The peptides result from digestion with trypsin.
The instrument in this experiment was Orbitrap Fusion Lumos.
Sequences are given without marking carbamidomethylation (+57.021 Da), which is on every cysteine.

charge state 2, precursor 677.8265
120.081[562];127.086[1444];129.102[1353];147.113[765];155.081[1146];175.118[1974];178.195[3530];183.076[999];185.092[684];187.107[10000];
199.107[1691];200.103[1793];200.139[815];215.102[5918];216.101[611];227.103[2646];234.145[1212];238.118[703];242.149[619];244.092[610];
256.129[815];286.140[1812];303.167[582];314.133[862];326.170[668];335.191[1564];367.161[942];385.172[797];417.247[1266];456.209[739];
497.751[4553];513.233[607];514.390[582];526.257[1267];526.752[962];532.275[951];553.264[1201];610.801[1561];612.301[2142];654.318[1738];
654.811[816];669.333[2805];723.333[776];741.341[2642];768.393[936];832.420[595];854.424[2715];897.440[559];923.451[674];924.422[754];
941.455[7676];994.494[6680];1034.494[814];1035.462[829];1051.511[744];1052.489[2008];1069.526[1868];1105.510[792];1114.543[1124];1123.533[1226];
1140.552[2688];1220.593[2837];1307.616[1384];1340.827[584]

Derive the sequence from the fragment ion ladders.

The uncharged mass of the precursor at m/z 677.8265 (2+) is 1353.638 Da.

With water plus a proton (19.018) as the starting point, the y ladder from the C-terminus reads:
y1 147.113: +128.095 = K
y2 234.145: +87.032 = S
y3 335.191: +101.046 = T
y5 612.301: +277.110 = a mass that would fit N + Y
y6 741.341: +129.040 = E
y7 854.424: +113.083 = L/I
y8 941.455: +87.031 = S
y10 1140.552: +199.097 = a mass that would fit A + Q
From the last y ion to the intact peptide (MH+): 214.09 = a mass that would fit D + V

b ladder, starting at 1.007 for a proton, read from the N-terminus:
b2 215.102: +214.095 = a mass that would fit D + V
b3 286.140: +71.038 = A

b 286.140 plus y 941.455 differs from the neutral mass plus two protons by 128.06 = Q

Reading, N- to C-terminus: (214.095 Da)AQSLE(277.110 Da)TSK (unresolved stretches are given as masses). L = Leu or Ile.

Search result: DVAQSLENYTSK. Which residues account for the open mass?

The gap of 214.095 is DV, calculated 214.095.
The gap of 277.110 is NY, calculated 277.106.
Peptide mass: 1353.641 Da (calculated).

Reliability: confident, 99%
What each peak is: 129.102 [y1-H2O], 147.113 [y1], 187.107 [a2], 200.103 [int. AQ], 215.102 [b2], 234.145 [y2], 244.092 [int. EN], 286.140 [b3], 335.191 [y3], 526.257 [y9-H2O 2+], 526.752 [y9-NH3 2+], 612.301 [y5], 723.333 [y6-H2O], 741.341 [y6], 854.424 [y7], 923.451 [y8-H2O], 924.422 [y8-NH3], 941.455 [y8], 1051.511 [y9-H2O], 1052.489 [y9-NH3], 1123.533 [y10-NH3], 1140.552 [y10]